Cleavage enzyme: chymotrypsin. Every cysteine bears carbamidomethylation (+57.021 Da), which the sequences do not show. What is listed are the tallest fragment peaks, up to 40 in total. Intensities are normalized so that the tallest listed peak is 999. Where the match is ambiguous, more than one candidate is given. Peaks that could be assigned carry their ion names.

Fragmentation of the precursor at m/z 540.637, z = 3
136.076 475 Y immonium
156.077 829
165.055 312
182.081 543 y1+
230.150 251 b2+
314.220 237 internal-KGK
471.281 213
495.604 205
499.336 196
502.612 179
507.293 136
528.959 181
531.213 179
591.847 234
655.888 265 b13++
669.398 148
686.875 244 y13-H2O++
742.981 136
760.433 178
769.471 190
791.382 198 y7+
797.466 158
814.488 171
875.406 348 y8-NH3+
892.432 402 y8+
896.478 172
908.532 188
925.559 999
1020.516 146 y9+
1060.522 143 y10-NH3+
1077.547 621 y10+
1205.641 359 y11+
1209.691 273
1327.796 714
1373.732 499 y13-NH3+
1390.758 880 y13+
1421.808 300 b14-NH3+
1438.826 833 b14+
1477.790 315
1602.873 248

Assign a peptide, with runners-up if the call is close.
TKGKKGKTGRPNGQY
Estimated confidence: secure, 99%
Other possibilities: none found

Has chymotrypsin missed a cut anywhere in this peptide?
None present.

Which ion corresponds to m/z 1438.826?
Assignment for m/z 1438.826: b14+, i.e. the first 14 residues (TKGKKGKTGRPNGQ), charge 1+.

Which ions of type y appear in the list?
y1, y7, y8, y9, y10, y11 and y13.

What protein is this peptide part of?
Putative rRNA methyltransferase (CELE_H06I04.3, Q9N5N9), residues 767 to 781.